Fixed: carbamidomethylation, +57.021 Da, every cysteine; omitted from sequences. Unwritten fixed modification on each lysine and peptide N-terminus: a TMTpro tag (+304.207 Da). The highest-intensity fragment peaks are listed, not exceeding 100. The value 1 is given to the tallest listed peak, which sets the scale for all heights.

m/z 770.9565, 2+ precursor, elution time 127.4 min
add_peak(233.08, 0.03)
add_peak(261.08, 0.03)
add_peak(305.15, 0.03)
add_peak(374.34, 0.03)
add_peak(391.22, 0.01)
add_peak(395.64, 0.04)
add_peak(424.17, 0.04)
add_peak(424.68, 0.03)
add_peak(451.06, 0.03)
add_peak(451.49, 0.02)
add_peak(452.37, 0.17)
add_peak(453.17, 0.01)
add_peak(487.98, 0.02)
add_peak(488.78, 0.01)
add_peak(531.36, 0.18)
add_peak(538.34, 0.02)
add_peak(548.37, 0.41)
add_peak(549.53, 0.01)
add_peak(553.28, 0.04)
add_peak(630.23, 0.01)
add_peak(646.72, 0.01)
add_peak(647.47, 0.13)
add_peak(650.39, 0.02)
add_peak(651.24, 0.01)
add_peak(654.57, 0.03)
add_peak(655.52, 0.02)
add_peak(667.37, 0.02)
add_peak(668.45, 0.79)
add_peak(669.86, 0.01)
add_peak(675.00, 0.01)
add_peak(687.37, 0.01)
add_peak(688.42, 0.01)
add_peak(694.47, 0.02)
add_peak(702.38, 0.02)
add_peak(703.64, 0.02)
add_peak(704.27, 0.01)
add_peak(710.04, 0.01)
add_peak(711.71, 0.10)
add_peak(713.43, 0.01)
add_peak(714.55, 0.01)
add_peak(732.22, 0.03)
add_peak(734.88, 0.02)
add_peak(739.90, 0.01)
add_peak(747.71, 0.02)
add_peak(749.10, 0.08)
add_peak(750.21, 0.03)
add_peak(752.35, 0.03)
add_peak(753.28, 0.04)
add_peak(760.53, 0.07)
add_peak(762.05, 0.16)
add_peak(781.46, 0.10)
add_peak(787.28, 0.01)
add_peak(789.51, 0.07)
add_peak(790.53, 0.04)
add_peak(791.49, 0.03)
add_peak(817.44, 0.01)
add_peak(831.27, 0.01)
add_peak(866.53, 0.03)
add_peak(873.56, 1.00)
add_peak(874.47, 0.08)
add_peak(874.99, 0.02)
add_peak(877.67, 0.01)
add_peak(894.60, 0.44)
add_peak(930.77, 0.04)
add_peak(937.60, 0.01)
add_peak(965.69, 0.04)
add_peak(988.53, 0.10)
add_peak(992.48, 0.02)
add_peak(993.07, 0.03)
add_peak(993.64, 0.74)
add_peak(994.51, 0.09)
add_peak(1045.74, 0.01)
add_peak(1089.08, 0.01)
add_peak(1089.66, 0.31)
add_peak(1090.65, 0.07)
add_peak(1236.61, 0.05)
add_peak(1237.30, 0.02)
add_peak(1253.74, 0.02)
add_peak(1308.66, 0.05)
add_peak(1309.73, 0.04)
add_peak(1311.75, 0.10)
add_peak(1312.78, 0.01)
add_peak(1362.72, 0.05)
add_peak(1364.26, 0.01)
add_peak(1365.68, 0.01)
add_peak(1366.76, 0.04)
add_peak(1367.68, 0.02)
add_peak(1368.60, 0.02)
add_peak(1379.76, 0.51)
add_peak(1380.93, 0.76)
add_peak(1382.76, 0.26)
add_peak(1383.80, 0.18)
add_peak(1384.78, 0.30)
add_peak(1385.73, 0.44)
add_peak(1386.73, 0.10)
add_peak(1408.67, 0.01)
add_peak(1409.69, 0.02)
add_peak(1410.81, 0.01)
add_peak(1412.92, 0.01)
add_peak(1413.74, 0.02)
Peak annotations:
873.56	y7
668.45	b3
993.64	b6
894.60	b5
548.37	y4
1089.66	y9
531.36	y4-17
452.37	b1
762.05	p-18^2
647.47	y5
781.46	b4
988.53	y8
994.51	b6 M+1
874.47	y7 M+1
1090.65	b7
760.53	y6
1366.76	b9
965.69	a6
553.28	b2
866.53	a5
1253.74	b8
1367.68	b9 M+1
549.53	y4 M+1
453.17	b1 M+1
Putative peptide: FTDLLVPYLR
ID confidence: 99%
Formula: C68[13C]7H118N14[15N]2O18 | Theoretical neutral mass: 1539.8986 Da | Matched intensity: 54% | Bond coverage: 9 of 9 | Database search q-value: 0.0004

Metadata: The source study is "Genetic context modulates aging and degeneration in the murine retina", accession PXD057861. The sample derives from Mus musculus. Sample details: material: retina; mixed conditions: nine mouse strains at 4, 12 and 18 months, both sexes, plus pooled carrier channel. The enzyme used for digestion was trypsin. Run on Orbitrap Eclipse, fragmented with CID. Low-resolution MS/MS; allow 0.5 m/z on fragment masses.